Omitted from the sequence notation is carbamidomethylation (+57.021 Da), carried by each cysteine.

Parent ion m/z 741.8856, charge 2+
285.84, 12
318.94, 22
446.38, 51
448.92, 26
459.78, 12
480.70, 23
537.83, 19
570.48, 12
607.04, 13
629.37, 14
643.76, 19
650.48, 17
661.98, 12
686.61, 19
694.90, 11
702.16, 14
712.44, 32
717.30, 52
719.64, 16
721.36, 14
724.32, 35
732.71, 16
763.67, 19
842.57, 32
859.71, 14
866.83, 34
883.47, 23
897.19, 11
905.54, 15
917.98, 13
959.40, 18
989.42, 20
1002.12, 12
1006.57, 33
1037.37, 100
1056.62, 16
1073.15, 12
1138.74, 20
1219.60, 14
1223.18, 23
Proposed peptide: AEYLDQFGLTVAR (prob. 0.90)
Mods: none | Formula: C67H103N17O21 | Monoisotopic mass: 1481.7514 Da | Precursor error: +3.5 ppm | Cleavages seen: 4 of 12 | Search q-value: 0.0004 | Source protein: Aspartate carbamoyltransferase (pyrB, A0A2T5IL26) | Organism: Trichococcus patagoniensis | Observed mass: 1481.757 Da
Identified fragments: 1037.37: b(9); 446.38: y(4); 1006.57: y(9); 1138.74: b(10); 763.67: y(7); 1219.60: b(11)-H2O

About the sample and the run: Organism of origin: Trichococcus patagoniensis. Recorded for this sample: strain: DSM 18806T; material: cells; treatment: growth at 30 °C; extract: French press lysate, in-gel tryptic digest; fraction: gel slice c. Enzymatic digestion was performed using trypsin. Acquisition details: instrument LTQ Orbitrap, fragmentation CID. Fragment masses are of low resolution, good to about 0.5 m/z.